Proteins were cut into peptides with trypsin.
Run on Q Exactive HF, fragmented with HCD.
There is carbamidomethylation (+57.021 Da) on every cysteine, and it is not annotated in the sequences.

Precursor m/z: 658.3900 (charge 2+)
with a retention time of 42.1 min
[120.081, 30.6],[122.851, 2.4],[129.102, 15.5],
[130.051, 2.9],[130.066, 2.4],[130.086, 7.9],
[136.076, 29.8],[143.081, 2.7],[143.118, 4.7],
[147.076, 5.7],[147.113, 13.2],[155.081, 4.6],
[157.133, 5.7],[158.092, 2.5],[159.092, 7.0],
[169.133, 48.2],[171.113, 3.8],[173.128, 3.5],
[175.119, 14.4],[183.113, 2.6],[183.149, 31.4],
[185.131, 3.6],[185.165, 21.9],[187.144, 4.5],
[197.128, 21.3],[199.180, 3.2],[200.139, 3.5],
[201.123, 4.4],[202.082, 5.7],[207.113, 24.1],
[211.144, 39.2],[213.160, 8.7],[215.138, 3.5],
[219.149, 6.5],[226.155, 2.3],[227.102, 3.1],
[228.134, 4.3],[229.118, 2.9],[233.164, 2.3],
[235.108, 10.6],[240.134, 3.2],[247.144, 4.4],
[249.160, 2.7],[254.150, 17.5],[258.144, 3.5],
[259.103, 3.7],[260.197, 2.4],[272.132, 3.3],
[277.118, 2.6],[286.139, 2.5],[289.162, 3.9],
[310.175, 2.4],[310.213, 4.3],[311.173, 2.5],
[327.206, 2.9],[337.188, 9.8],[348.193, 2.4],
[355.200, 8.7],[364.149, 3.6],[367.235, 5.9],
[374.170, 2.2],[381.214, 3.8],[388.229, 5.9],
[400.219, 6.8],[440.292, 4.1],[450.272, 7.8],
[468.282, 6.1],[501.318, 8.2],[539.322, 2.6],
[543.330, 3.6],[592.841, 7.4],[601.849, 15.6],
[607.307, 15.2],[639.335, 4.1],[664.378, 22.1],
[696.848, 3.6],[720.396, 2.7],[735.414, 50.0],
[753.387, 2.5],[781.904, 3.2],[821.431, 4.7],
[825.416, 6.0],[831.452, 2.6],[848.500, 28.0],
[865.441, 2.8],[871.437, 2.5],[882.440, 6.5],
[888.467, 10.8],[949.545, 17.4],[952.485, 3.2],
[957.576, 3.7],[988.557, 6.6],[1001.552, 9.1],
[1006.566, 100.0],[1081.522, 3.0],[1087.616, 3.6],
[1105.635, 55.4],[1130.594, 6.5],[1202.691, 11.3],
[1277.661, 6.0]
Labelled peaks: 175.119 = y(1) +R, 289.162 = y(2) +N, 388.229 = y(3) +V, 501.318 = y(4) +L, 664.378 = y(5) +Y, 735.414 = y(6) +A, 848.500 = y(7) +I, 949.545 = y(8) +T, 1006.566 = y(9) +G, 1105.635 = y(10) +V, 1202.691 = y(11) +P, 601.849 = y(11)^2, 211.144 = b(2) +LP, 310.213 = b(3) +V, 367.235 = b(4) +G, 468.282 = b(5) +T, 158.092 = y(1)-NH3, 272.132 = y(2)-NH3, 988.557 = y(9)-H2O, 1087.616 = y(10)-H2O, 592.841 = y(11)-H2O^2, 450.272 = b(5)-H2O, 183.149 = a(2), 169.133 = int PV-CO, 187.144 = int TI-CO, 197.128 = int PV, 207.113 = int AY-CO, 215.138 = int TI, 235.108 = int AY, 240.134 = int VGT-H2O, 254.150 = int PVG, 258.144 = int VGT, 348.193 = int IAY, 355.200 = int PVGT, 539.322 = int PVGTIA, 136.076 = Imm-Y
Ranking:
* LPVGTIAYLVNR (prob. 0.99)
Modified residues: none; Chemical formula: C61H102N16O16; Theoretical neutral mass: 1314.7660 Da; Mass error: -0.4 ppm; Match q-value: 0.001; Order not shown by the fragments: none
Probable second peptide in the scan: VLNSGLDFELGWRDNIK [z=3] - 147.113 = y(1), 213.160 = b(2), 260.197 = y(2), 831.452 = y(6), 888.467 = y(7), 1001.552 = y(8), 1130.594 = y(9), 1277.661 = y(10)